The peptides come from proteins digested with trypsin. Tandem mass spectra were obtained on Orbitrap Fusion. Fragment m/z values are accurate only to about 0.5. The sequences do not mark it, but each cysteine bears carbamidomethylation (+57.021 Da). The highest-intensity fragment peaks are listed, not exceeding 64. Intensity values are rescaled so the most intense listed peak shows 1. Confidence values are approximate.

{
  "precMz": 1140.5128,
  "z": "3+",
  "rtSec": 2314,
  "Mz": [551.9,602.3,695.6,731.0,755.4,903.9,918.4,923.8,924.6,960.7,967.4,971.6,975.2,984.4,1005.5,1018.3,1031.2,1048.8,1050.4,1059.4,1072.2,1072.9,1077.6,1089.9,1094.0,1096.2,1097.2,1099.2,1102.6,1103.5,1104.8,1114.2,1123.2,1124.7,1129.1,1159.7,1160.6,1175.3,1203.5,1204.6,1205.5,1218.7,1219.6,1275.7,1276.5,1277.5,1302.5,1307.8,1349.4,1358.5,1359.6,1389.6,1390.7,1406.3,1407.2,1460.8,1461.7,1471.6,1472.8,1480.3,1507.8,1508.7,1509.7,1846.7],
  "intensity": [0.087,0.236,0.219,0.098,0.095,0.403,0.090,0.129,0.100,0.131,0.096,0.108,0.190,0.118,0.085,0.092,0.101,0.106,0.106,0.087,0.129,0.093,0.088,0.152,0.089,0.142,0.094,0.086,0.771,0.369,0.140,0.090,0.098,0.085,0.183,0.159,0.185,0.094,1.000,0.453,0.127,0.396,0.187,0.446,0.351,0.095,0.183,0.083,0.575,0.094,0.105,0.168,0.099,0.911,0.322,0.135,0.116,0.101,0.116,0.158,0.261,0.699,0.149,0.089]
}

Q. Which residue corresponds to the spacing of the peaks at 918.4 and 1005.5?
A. A gap of 87.1 fits serine (S), residue mass 87.0.

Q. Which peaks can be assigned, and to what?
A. y_10++ = 551.9 | y_11++ = 602.3 | y_13++ = 695.6 | y_14++ or y_20+++ = 731.0 | y_7+ = 755.4 | y_8+ = 918.4 | b_17++ = 923.8 | b_18-H2O++ = 971.6 | y_18++ = 975.2 | b_9+ = 984.4 | y_9+ = 1005.5 | b_20-H2O++ = 1050.4 | b_20++ = 1059.4 | y_20++ = 1096.2 | y_10+ = 1102.6 | y_10+ iso1 = 1103.5 | b_22++ = 1159.7 | y_22++ = 1175.3 | y_11+ = 1203.5 | y_11+ iso1 = 1204.6 | y_23++ = 1218.7 | y_24++ = 1275.7 | y_12+ = 1302.5 | y_25++ = 1349.4 | b_13+ = 1358.5 | b_26-H2O++ = 1359.6 | y_13+ = 1389.6 | y_13+ iso1 = 1390.7 | y_26++ = 1406.3 | y_14+ = 1460.8 | y_14+ iso1 = 1461.7 | b_14+ = 1471.6 | b_17+ = 1846.7

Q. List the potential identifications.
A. MGSEGFNFNSSAEIMDEIASVTPSYAGVSHER
P(correct): 99%
Could also be: none

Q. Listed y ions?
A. y7, y8, y9, y10, y11, y12, y13, y14, y18, y20, y22, y23, y24, y25 and y26.

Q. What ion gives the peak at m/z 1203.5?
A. The peak at m/z 1203.5 is the ion y_11+, which here means the last 11 residues (TPSYAGVSHER), charge 1+.

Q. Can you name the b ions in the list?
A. b9, b13, b14, b17, b20 and b22.